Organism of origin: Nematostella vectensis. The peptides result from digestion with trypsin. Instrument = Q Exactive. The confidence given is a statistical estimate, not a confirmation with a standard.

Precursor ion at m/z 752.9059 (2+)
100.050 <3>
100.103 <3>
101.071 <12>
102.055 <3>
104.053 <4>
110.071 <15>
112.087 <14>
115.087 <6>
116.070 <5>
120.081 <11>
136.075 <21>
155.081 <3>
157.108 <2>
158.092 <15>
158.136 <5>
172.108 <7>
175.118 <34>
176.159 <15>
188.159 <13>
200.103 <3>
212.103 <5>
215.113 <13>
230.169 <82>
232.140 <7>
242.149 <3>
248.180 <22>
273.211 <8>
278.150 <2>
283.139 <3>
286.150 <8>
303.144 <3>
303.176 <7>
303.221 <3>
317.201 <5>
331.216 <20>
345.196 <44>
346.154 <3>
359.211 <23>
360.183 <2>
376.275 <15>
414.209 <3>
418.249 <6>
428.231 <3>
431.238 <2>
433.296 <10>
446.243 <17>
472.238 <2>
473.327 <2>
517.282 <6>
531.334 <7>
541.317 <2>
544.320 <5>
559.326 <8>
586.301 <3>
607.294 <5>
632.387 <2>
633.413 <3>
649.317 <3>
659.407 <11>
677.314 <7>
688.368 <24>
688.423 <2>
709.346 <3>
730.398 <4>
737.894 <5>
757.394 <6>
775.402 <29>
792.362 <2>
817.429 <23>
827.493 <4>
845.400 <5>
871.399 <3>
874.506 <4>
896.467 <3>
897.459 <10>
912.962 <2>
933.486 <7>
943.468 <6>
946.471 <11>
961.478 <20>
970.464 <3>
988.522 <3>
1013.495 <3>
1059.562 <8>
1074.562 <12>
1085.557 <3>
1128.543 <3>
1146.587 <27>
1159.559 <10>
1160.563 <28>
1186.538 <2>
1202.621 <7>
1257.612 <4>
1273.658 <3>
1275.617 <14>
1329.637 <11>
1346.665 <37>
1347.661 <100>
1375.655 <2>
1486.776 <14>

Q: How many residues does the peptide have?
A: 11 residues in total.

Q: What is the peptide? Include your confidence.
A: [TMT6plex]-ESIESWLQAGR
Match probability: 0.90

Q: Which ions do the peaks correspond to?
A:
175.118 → y1
232.140 → y2
303.176 → y3
431.238 → y4
544.320 → y5
730.398 → y6
817.429 → y7
946.471 → y8
1059.562 → y9
1146.587 → y10
359.211 → b1
446.243 → b2
559.326 → b3
688.368 → b4
775.402 → b5
961.478 → b6
1074.562 → b7
1202.621 → b8
1273.658 → b9
157.108 → y1-H2O
158.092 → y1-NH3
215.113 → y2-NH3
286.150 → y3-NH3
414.209 → y4-NH3
428.231 → b2-H2O
541.317 → b3-H2O
757.394 → b5-H2O
943.468 → b6-H2O
331.216 → a1
418.249 → a2
531.334 → a3
933.486 → a6
101.071 → Imm-Q
102.055 → Imm-E
112.087 → Imm-R-NH3
230.169 → cleaved tag

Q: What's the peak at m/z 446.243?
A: The annotation at m/z 446.243 is b2, which stands for the first 2 residues (ES), charge 1+.

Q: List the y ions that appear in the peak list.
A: y1, y2, y3, y4, y5, y6, y7, y8, y9 and y10.